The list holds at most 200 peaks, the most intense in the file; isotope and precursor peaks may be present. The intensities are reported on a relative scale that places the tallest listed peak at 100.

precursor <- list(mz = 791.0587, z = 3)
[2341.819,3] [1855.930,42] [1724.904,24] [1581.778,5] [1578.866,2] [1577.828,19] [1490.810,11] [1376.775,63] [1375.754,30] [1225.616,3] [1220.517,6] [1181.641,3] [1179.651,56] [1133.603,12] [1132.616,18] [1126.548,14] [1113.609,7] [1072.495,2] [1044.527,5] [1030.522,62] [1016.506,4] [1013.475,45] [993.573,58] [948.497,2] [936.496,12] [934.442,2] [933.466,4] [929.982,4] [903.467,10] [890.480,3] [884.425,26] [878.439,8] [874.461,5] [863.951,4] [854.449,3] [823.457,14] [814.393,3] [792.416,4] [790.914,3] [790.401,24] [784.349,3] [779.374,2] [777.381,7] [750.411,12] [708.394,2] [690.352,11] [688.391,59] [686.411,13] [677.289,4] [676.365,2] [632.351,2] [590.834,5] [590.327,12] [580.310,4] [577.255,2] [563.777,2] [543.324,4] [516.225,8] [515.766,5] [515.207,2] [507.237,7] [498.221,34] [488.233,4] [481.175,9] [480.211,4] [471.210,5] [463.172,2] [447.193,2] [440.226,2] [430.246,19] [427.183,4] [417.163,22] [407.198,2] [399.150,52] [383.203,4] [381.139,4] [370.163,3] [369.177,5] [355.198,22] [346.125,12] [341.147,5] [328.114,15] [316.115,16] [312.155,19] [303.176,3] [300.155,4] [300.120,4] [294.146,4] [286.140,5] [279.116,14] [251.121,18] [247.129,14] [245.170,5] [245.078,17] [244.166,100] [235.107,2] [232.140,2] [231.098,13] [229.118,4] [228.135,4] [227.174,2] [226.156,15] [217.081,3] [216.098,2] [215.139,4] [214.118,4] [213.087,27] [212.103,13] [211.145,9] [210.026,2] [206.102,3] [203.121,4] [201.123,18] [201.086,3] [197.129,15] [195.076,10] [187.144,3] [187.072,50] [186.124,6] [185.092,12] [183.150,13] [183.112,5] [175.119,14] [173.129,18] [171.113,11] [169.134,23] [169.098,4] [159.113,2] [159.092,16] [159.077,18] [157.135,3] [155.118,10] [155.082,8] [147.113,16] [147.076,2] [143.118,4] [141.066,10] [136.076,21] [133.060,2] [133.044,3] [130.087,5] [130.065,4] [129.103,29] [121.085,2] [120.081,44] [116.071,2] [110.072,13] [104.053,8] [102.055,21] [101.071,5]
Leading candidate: ADETVMFSDPVWGLHSLLEPK
P(correct): 99%
Competing matches: none close
Mods: none
Mass error: -1.0 ppm
Bond coverage: 14 of 20
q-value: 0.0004
Taxon: Trypanosoma brucei
Assigned peaks:
y1	147.113
y2	244.166
y6	686.411
y7	823.457
y9	993.573
y10	1179.651
y10++	590.327
y12	1375.754
y12++	688.391
y13	1490.810
y14	1577.828
y15	1724.904
y16	1855.930
b2	187.072
b3	316.115
b4	417.163
b5	516.225
y1-H2O	129.103
y1-NH3	130.087
y2-H2O	226.156
y3-H2O	355.198
y15-NH3++	854.449
b4-H2O	399.150
b5-H2O	498.221
b17-H2O++	934.442
a2	159.077
a5	488.233
internal-GL-CO	143.118
internal-PV-CO	169.134
internal-GL	171.113
internal-TV-CO	173.129
internal-TV-H2O	183.112
internal-DP-CO	185.092
internal-PV	197.129
internal-TV	201.123
internal-DP	213.087
internal-DE-CO	217.081
internal-LL	227.174
internal-ET	231.098
internal-FS	235.107
internal-DE	245.078
internal-MF-CO	251.121
internal-MF	279.116
internal-SDP	300.120
internal-DPV	312.155
internal-DET-H2O	328.114
internal-DET	346.125
internal-PVWG	440.226
internal-MFSD	481.175
E immonium	102.055
M immonium	104.053
H immonium	110.072
F immonium	120.081
W immonium	159.092
F immonium 13C	121.085
y2 13C	245.170
y10++ 13C	590.834

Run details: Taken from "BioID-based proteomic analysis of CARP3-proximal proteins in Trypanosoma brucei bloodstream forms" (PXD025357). Material from Trypanosoma brucei was analysed. The sample: material: cells; time: bloodstream form. Enzymatic digestion was performed using trypsin. Acquisition instrument: Q Exactive. The software merged each recognised isotope cluster into one peak at charge 1.